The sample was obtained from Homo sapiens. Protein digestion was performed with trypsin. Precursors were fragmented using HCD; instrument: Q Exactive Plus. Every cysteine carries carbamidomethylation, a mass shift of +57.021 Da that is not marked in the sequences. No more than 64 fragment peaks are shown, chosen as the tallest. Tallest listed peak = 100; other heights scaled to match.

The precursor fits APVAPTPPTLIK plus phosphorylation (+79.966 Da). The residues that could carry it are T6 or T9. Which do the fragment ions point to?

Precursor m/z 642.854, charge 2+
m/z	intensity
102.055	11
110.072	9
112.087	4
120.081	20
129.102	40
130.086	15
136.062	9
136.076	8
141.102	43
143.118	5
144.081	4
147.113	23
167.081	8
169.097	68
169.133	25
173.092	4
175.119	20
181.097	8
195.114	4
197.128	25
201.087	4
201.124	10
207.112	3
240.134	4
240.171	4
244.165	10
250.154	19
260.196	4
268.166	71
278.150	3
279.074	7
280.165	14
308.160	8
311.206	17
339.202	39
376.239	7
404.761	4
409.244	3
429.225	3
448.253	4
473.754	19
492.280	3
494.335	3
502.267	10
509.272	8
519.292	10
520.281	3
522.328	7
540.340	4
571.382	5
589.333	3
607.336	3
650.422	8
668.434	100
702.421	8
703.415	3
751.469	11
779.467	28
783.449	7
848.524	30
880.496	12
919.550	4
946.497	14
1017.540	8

The modified residue is T6: APVAPT[Phospho]PPTLIK. Agreement with y5 at 571.382 and y6 at 668.434 is found for T6 but not for T9.

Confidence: almost certain
Peak labels:
129.102	y1-H2O
130.086	y1-NH3
141.102	a2
147.113	y1
169.097	b2
169.133	int(PV-CO)
195.114	int(PP)
197.128	int(PV)
240.171	a3
250.154	b3-H2O
260.196	y2
268.166	b3
279.074	int(PT[Phospho])
311.206	a4
339.202	b4
376.239	y7-H3PO4++
409.244	int(PPTL)
473.754	y8++
509.272	y9++
519.292	b6-H3PO4
522.328	int(PPTLI)
571.382	y5
607.336	y11++
650.422	y6-H2O
668.434	y6
751.469	y7-H3PO4
848.524	y8-H3PO4
946.497	y8
1017.540	y9